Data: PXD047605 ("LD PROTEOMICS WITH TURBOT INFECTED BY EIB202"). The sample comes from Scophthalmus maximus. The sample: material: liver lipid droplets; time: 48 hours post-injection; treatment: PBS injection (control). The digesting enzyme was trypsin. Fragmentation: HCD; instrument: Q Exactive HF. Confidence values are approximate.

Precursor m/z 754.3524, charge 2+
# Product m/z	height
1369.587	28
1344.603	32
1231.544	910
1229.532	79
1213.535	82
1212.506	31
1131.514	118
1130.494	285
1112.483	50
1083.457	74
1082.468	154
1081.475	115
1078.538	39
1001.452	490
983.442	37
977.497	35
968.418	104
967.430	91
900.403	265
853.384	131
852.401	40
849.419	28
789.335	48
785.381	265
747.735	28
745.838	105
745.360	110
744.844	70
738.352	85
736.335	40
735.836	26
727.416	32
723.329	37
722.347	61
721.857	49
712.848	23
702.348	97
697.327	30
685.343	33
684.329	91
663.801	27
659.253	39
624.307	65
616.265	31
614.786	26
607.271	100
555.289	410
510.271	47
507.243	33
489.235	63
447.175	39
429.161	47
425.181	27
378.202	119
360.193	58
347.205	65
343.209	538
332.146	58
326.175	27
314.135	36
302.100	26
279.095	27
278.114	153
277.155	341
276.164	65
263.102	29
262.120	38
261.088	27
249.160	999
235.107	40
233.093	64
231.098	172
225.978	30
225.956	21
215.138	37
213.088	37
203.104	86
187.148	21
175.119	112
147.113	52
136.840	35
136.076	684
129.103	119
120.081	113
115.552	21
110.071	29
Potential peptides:
- YITETDTEPDPAR (prob. 0.99)
Mods: none
Elemental formula: C64H98N16O26
Error: +4.3 ppm
Bond coverage: 9 of 12
Fragment annotation:
mz,ion
136.076,imm Y
175.119,y1
203.104,internal-TE-CO
213.088,internal-PD
215.138,internal-IT
231.098,internal-TE
249.160,a2
277.155,b2
314.135,internal-TET-H2O
332.146,internal-TET
343.209,y3
360.193,b3-H2O
378.202,b3
447.175,internal-TETD
489.235,b4-H2O
507.243,b4
555.289,y5
607.271,y11-H2O^2
616.265,y11^2
663.801,y12-H2O^2
684.329,y6
723.329,b6
745.838,prec-NH3^2
785.381,y7
900.403,y8
983.442,y9-H2O
1001.452,y9
1112.483,y10-H2O
1130.494,y10
1213.535,y11-H2O
1231.544,y11